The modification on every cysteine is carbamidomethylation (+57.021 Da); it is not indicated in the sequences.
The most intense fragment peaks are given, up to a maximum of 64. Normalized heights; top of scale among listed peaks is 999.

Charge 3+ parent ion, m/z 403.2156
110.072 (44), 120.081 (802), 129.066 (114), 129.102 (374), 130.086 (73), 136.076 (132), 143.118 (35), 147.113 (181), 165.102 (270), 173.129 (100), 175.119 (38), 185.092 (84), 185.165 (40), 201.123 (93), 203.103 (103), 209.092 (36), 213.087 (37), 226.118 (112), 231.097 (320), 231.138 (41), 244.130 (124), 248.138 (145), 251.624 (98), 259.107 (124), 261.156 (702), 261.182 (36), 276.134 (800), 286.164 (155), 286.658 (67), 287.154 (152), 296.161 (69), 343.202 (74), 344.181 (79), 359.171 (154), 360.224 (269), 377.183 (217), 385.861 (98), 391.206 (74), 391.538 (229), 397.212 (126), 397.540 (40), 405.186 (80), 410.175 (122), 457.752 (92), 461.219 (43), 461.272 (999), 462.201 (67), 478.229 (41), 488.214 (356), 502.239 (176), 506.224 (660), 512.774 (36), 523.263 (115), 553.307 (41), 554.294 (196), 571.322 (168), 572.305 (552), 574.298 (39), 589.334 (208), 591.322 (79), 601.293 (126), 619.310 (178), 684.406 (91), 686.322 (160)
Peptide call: FQTEIQTVNK (confidence 99%)
Precursor mass error: +0.4 ppm
Intensity explained: 75%
Bond coverage: 8 of 9
From protein: Aspartate--tRNA ligase, cytoplasmic (DARS1, P14868)
Location: 321-330
Taxon: Homo sapiens
Precursor neutral mass: 1206.625 Da
Residues the ladder does not order: F1-Q2
What each peak is: {"y1": 147.113, "y2": 261.156, "y3": 360.224, "y4": 461.272, "y4++": 231.138, "y5": 589.334, "b2": 276.134, "b3": 377.183, "b4": 506.224, "b5": 619.310, "y1-H2O": 129.102, "y1-NH3": 130.086, "y2-NH3": 244.130, "y5-H2O": 571.322, "y5-NH3": 572.305, "y5-H2O++": 286.164, "y5-NH3++": 286.658, "y6-H2O": 684.406, "y8-H2O++": 457.752, "b2-NH3": 259.107, "b3-H2O": 359.171, "b4-H2O": 488.214, "b5-H2O": 601.293, "a2": 248.138, "a4": 478.229, "prec-H2O+++": 397.212, "prec-NH3+++": 397.540, "int. TV-CO": 173.129, "int. TV": 201.123, "int. TE-CO": 203.103, "int. TE-H2O": 213.087, "int. TE": 231.097, "int. TEI": 344.181, "immonium F": 120.081}

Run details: The sample analysed here came from Homo sapiens. The digesting enzyme was trypsin. These are HCD spectra.